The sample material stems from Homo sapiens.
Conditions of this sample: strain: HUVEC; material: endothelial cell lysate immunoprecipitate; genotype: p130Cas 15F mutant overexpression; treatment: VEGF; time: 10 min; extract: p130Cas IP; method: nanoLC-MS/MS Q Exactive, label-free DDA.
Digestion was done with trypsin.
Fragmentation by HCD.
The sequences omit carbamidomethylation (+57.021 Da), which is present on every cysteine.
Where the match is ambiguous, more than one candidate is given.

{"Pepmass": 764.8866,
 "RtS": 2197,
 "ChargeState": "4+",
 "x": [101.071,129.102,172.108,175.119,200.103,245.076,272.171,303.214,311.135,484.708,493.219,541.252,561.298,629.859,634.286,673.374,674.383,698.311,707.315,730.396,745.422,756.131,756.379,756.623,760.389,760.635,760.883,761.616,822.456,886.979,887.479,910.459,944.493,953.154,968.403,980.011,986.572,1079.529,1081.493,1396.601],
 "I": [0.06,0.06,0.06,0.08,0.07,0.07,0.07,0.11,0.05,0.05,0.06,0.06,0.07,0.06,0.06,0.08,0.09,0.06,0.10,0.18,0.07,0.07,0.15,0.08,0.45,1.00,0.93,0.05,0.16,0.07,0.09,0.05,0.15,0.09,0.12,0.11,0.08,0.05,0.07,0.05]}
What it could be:
* QAQQERDELADEIANSSGKGALALEEKR: high, 99%
Modified residues: none; Elemental formula: C125H210N40O49; Error: +0.1 ppm; Matched intensity: 89%; Bonds covered: 15 of 27; From protein: Myosin-9 (MYH9, P35579); Taxon: Homo sapiens; Residues whose order the peaks leave open: Q1-A2, Q4-E8, I13-A14, S17-L22
Peaks accounted for: 101.07 a1 | 172.11 a2 | 175.12 y1 | 200.10 b2 | 245.08 DE internal | 303.21 y2 | 311.14 b3-NH3 | 484.71 b8-NH3²⁺ | 493.22 b8²⁺ | 541.25 b9-NH3²⁺ | 561.30 y4 | 629.86 y12²⁺ | 634.29 b11-NH3²⁺ | 673.37 y13²⁺ | 674.38 y5 | 698.31 b12-H2O²⁺ | 707.32 b12²⁺ | 730.40 y14²⁺ | 745.42 y6 | 760.39 p-H2O⁴⁺ | 760.64 p-NH3⁴⁺ | 760.88 p-NH3⁴⁺ iso1 | 822.46 y16²⁺ | 886.98 y17²⁺ | 887.48 y17²⁺ iso1 | 910.46 y25³⁺ | 944.49 y18²⁺ | 953.15 y26³⁺ | 968.40 b8-NH3 | 980.01 y19²⁺ | 1081.49 b9-NH3 | 1396.60 b12-NH3